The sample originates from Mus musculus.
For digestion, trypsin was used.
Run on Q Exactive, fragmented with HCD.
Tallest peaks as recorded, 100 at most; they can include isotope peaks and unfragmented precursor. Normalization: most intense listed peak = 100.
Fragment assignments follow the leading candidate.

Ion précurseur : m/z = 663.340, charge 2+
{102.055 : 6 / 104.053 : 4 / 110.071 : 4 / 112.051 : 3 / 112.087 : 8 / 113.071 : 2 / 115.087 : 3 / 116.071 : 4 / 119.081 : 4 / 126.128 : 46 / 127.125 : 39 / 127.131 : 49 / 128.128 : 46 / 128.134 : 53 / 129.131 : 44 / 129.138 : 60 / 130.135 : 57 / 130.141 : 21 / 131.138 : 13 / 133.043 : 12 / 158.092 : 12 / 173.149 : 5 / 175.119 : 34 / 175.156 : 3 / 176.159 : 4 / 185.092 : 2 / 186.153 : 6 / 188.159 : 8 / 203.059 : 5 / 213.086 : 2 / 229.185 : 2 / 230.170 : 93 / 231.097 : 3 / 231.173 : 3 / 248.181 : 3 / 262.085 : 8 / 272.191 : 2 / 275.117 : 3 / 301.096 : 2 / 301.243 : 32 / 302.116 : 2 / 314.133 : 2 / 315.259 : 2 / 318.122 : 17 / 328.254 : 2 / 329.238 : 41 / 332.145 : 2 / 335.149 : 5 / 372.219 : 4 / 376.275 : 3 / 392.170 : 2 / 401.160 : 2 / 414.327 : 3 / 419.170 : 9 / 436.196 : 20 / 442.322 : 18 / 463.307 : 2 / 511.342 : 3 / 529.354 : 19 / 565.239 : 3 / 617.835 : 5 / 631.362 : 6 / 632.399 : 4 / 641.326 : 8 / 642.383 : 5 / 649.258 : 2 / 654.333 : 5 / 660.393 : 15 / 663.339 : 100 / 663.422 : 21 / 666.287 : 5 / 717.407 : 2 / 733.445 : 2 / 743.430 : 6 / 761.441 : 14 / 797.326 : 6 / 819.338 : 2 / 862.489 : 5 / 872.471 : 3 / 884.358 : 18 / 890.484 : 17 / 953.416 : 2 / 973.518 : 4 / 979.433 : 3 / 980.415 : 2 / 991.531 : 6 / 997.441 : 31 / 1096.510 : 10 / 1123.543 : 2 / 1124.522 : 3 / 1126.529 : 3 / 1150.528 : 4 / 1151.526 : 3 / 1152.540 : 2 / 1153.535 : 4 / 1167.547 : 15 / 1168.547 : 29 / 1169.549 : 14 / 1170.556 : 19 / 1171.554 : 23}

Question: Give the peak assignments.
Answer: y1 at 175.119 | y2 at 335.149 | y3 at 436.196 | y4 at 565.239 | y5 at 666.287 | y6 at 797.326 | y7 at 884.358 | y8 at 997.441 | b1 at 329.238 | b2 at 442.322 | b3 at 529.354 | b4 at 660.393 | b5 at 761.441 | b6 at 890.484 | b7 at 991.531 | y1-NH3 at 158.092 | y2-NH3 at 318.122 | y3-NH3 at 419.170 | y5-NH3 at 649.258 | y8-H2O at 979.433 | y8-NH3 at 980.415 | b3-H2O at 511.342 | b4-H2O at 642.383 | b5-H2O at 743.430 | b6-H2O at 872.471 | b7-H2O at 973.518 | a1 at 301.243 | a2 at 414.327 | a4 at 632.399 | a5 at 733.445 | a6 at 862.489 | parent-H2O^2 at 654.333 | parent^2 at 663.339 | internal TE-H2O at 213.086 | internal TE at 231.097 | internal TC[+57.0215] at 262.085 | internal TET-H2O at 314.133 | internal TET at 332.145 | imm(E) at 102.055 | imm(M) at 104.053 | imm(R-NH3) at 112.087 | imm(C(cam)) at 133.043 | whole tag at 230.170 | tag reporter at 126.128 | tag reporter at 127.125 | tag reporter at 127.131 | tag reporter at 128.128 | tag reporter at 128.134 | tag reporter at 129.131 | tag reporter at 129.138 | tag reporter at 130.135 | tag reporter at 130.141 | tag reporter at 131.138 | whole tag+i at 231.173

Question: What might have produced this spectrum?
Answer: [+229.1629]-VLSMTETC[+57.0215]R
Estimated probability: 99%

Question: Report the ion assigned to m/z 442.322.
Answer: The signal at m/z 442.322 is annotated b2: the first 2 residues (VL), charge 1+.

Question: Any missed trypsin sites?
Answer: None present.